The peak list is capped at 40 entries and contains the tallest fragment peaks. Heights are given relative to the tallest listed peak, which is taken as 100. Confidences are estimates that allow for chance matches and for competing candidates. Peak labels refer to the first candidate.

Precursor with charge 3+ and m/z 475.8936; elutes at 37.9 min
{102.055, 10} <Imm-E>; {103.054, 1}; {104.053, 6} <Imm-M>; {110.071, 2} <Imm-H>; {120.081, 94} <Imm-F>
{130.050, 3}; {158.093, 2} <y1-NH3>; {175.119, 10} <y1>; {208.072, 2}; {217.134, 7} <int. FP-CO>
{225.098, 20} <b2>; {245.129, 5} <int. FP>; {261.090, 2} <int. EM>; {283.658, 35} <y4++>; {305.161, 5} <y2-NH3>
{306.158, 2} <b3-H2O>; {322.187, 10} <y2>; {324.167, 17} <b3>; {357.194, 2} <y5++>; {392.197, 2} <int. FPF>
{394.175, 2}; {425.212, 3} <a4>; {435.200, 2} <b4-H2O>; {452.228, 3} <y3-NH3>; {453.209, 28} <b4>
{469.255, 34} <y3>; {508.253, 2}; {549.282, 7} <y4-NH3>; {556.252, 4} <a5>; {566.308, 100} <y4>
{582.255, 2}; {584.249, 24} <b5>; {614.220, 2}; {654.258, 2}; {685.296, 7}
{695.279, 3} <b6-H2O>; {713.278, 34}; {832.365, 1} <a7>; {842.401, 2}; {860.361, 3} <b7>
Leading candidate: SHVEMEFPFFR
ID confidence: 99%
Modified residues: none | Molecular formula: C67H92N16O17S | Calculated mass: 1424.6547 Da | Precursor error: +3.0 ppm | Intensity explained: 88% | From protein: GTP cyclohydrolase FolE2 (folE2, B2ULP4) | Taxon: Akkermansia muciniphila | Order not fixed by the main ion series: S1-H2

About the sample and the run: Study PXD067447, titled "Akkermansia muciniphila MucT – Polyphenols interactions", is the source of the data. Sample source (organism): Akkermansia muciniphila ATCC BAA-835. The sample: strain: MucT (ATCC BAA-835); material: cells; medium: basal medium; treatment: vehicle control; time: 21 h. Protease for the digest: trypsin. Run on Orbitrap Exploris 480, fragmented with HCD.